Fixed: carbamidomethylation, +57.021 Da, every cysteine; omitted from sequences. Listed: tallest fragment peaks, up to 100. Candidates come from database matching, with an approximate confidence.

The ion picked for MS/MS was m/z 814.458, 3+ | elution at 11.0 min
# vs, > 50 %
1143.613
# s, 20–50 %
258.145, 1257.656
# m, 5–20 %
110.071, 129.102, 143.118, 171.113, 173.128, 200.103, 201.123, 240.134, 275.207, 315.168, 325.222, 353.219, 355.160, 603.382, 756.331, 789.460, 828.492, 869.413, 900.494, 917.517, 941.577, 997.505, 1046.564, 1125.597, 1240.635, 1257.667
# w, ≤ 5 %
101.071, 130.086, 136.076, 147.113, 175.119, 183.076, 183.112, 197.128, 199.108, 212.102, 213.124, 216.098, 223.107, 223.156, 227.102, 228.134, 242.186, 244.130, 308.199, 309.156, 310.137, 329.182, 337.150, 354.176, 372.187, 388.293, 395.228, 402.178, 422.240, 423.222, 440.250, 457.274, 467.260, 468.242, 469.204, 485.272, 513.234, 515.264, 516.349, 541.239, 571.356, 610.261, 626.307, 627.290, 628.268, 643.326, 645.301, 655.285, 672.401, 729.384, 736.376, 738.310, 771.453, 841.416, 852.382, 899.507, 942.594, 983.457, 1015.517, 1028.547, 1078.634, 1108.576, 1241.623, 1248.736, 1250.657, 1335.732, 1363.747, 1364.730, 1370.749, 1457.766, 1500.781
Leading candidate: QRPEPQVTGTVGLHLGVTPSVIR (fairly confident, 90%)
PTMs: none; Backbone bonds with an ion: 10 of 22
Annotated peaks:
* 175.119 = y1
* 571.356 = y5
* 672.401 = y6
* 828.492 = y8
* 941.577 = y9
* 1078.634 = y10
* 1248.736 = y12
* 917.517 = y18(2+)
* 736.376 = b6
* 1250.657 = b12
* 1363.747 = b13
* 1500.781 = b14
* 457.274 = y4-NH3
* 1125.597 = b22-NH3(2+)
* 101.071 = a1
* 1335.732 = a13
* 110.071 = Imm-H

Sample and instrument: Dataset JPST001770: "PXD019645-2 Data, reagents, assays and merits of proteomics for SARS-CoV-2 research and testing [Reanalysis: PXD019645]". enzyme=trypsin. Acquisition was done on Orbitrap Fusion Lumos.